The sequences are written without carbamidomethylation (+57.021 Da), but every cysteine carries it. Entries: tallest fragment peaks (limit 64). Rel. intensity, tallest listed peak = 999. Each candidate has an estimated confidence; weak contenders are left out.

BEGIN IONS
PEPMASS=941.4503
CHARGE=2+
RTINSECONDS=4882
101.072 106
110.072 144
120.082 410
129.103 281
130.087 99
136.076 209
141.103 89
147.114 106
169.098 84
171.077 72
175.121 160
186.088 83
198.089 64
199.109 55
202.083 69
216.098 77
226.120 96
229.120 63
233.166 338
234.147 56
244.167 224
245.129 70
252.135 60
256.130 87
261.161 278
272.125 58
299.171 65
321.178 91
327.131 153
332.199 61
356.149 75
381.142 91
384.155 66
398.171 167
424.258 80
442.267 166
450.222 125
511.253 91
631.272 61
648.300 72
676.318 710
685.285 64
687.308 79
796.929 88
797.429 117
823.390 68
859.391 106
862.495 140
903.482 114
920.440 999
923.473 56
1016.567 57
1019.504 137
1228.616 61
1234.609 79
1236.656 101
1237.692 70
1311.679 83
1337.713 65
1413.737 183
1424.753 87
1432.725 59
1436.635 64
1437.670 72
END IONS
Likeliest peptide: FLANSDSQVPFPEESSK
Conf.: very high, 99%
Elemental formula: C83H124N20O30
Mass error: +3.6 ppm
Share of listed intensity explained: 54%
Precursor neutral mass: 1880.886 Da
Order taken from the database: F1-L2, N4-D6, S7-Q8, P12-E13
Fragment ions: 147.114 [y1] | 234.147 [y2] | 321.178 [y3] | 450.222 [y4] | 676.318 [y6] | 823.390 [y7] | 920.440 [y8] | 1019.504 [y9] | 1234.609 [y11] | 261.161 [b2] | 332.199 [b3] | 648.300 [b6] | 129.103 [y1-H2O] | 130.087 [y1-NH3] | 631.272 [b6-NH3] | 233.166 [a2] | 186.088 [int. AN] | 198.089 [int. SQ-H2O] | 202.083 [int. NS] | 216.098 [int. SQ] | 245.129 [int. PF] | 299.171 [int. LAN] | 356.149 [int. PEE] | 101.072 [imm(Q)] | 120.082 [imm(F)]

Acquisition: The sample comes from Candida albicans. The digesting enzyme was trypsin. Fragmentation: HCD; instrument: LTQ Orbitrap Elite.